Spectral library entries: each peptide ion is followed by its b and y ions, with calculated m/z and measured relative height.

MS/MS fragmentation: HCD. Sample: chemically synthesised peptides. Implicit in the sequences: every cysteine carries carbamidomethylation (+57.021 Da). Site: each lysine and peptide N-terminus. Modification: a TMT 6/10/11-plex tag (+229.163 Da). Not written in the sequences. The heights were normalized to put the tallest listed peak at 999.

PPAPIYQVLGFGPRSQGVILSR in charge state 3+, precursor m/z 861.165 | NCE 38
175.119;599 "y1" / 262.151;133 "y2" / 327.223;67 "b1" / 375.235;133 "y3" / 488.319;67 "y4" / 495.313;599 "b3" /
556.830;67 "y10^2" / 585.341;67 "y11^2" / 644.409;67 "y6" / 687.386;67 "y13^2" / 705.450;599 "b5" / 859.500;133 "y8" /
868.513;266 "b6" / 939.023;133 "y17^2" / 996.572;333 "b7" / 998.054;67 "b17^2" / 1044.092;533 "y19^2" / 1047.589;266 "b18^2" /
1079.610;133 "y20^2" / 1095.640;266 "b8" / 1104.130;133 "b19^2" / 1112.653;67 "y10" / 1128.137;999 "y21^2" / 1204.189;266 "b21^2" /
1469.835;133 "b12"

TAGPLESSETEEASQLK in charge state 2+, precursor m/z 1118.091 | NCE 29
331.218;333 "b1" / 376.276;999 "y1" / 402.255;666 "b2" / 459.276;666 "b3" / 489.360;666 "y2" / 617.418;166 "y3" /
669.413;500 "b5" / 704.450;166 "y4" / 775.488;333 "y5" / 798.456;833 "b6" / 888.957;166 "y14^2" / 904.530;166 "y6" /
1101.562;166 "b9" / 1134.620;500 "y8" / 1437.727;833 "y11" / 1460.695;166 "b12" / 1531.733;333 "b13" / 1566.770;333 "y12" /
1746.823;166 "b15" / 1833.928;333 "y15" / 1859.907;333 "b16"

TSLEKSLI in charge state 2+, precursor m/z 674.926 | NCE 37
132.102;40 "y1" / 331.218;529 "b1" / 418.250;320 "b2" / 509.321;480 "b5^2" / 509.821;140 "y7^2" / 531.334;290 "b3" /
552.837;999 "b6^2" / 609.379;979 "b7^2" / 660.377;619 "b4" / 689.476;460 "y4" / 818.518;250 "y5" / 931.603;170 "y6" /
1017.634;60 "b5" / 1018.635;430 "y7"

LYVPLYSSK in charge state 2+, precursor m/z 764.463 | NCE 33
343.254;340 "b1" / 376.276;140 "y1" / 463.308;60 "y2" / 506.318;500 "b2" / 550.340;100 "y3" / 605.386;719 "b3" /
702.439;20 "b4" / 713.403;140 "y4" / 815.523;50 "b5" / 826.487;40 "y5" / 923.540;999 "y6" / 978.586;30 "b6" /
1022.608;140 "y7" / 1185.672;150 "y8"